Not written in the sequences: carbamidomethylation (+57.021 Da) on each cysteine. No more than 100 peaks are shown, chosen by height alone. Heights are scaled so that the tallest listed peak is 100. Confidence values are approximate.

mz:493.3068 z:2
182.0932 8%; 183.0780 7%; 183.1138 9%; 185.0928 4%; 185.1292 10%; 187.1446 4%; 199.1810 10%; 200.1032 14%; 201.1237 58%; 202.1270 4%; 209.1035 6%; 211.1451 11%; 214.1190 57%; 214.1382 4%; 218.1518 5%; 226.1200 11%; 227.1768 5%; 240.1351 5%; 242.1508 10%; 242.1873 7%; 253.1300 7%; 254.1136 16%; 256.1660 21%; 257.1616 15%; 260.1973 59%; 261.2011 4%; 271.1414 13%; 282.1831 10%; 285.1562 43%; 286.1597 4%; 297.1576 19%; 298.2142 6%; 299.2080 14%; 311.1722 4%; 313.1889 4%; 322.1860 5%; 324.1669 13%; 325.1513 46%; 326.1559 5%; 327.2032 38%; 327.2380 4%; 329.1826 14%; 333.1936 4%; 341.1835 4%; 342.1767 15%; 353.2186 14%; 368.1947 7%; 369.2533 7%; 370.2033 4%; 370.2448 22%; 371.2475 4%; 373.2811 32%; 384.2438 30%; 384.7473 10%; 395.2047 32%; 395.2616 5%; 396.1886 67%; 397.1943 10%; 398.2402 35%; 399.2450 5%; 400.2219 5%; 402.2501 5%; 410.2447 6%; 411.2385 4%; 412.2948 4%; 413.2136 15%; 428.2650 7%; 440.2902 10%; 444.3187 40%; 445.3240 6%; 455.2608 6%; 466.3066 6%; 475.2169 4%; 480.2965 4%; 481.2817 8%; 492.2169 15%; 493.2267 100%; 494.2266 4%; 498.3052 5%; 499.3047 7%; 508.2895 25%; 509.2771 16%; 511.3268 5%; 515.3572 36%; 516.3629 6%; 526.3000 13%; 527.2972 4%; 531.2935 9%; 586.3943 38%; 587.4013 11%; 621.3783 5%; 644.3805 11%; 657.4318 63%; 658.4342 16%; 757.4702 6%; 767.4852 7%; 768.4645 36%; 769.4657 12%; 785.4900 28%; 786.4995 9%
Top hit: SLQAAAALLK
Confidence in the match: secure, 99%
Modifications: none; Molecular formula: C44H80N12O13; Error: +2.3 ppm; Matched intensity: 46%; Bond coverage: 7 of 9; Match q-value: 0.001; Protein match: Inactive rhomboid protein 2 (RHBDF2, Q6PJF5); Position in protein: 244-253; Peptide ends: one end was not made by the enzyme; Residues whose order the peaks leave open: S1-L2, L9-K10
Fragment assignments: b2-H2O (183.1138), b2 (201.1237), b2 isotope (202.1270), internal AAA (214.1190), y2-H2O (242.1873), internal AAL (256.1660), y2 (260.1973), y2 isotope (261.2011), internal QAA (271.1414), internal AAAA (285.1562), internal AAAA isotope (286.1597), internal ALL (298.2142), b3-H2O (311.1722), internal LQA (313.1889), internal AAAL (327.2032), b3 (329.1826), internal QAAA (342.1767), internal AALL (369.2533), y3 (373.2811), b4 (400.2219), y4 (444.3187), y4 isotope (445.3240), y5 (515.3572), y5 isotope (516.3629), y6 (586.3943), y6 isotope (587.4013), y7 (657.4318), y7 isotope (658.4342), y8-NH3 (768.4645), y8-NH3 isotope (769.4657), y8 (785.4900), y8 isotope (786.4995)

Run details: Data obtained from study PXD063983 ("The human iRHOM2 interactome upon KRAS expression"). This one is from Homo sapiens. Sample conditions: material: cells (anti-HA immunoprecipitate); genotype: HA-iRhom2 wild type; treatment: KRAS G12V expression; medium: DMEM high glucose with 10% FBS; extract: anti-HA pull-down, on-bead tryptic digest. Protease: trypsin. Data were collected with HCD fragmentation on Q Exactive.